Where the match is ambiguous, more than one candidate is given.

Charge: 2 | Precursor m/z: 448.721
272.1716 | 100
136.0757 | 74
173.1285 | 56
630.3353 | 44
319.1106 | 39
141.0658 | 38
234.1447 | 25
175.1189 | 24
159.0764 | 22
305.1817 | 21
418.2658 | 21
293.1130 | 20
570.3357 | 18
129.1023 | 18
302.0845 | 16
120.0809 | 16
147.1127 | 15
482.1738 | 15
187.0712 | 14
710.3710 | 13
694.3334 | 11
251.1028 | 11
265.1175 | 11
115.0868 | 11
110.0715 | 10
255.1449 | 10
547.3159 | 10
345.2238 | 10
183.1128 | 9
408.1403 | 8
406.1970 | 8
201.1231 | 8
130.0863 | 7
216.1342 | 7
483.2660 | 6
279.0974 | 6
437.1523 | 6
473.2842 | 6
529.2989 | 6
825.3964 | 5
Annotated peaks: 129.10 (y1-18); 130.09 (y1-17); 136.08 (immonium Y); 147.11 (y1); 159.08 (a2); 187.07 (b2); 201.12 (y4-17(2+)); 216.13 (y2-18); 234.14 (y2); 305.18 (y3); 406.20 (YEL internal); 408.14 (DYE internal); 418.27 (y4); 529.30 (y5-18); 710.37 (y6); 825.40 (y7)
Likeliest peptide: ADYELASK (99%)
Molecular formula: C39H61N9O15 | Calculated monoisotopic mass: 895.4287 Da | Bond coverage: 6 of 7 | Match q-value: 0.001 | Observed mass: 895.427 Da

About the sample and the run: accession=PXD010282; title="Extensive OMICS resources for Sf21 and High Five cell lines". Species in the dataset: Spodoptera frugiperda and Trichoplusia ni. Protein digestion was performed with trypsin. Charge deconvolution was applied to those fragments whose charge was readable.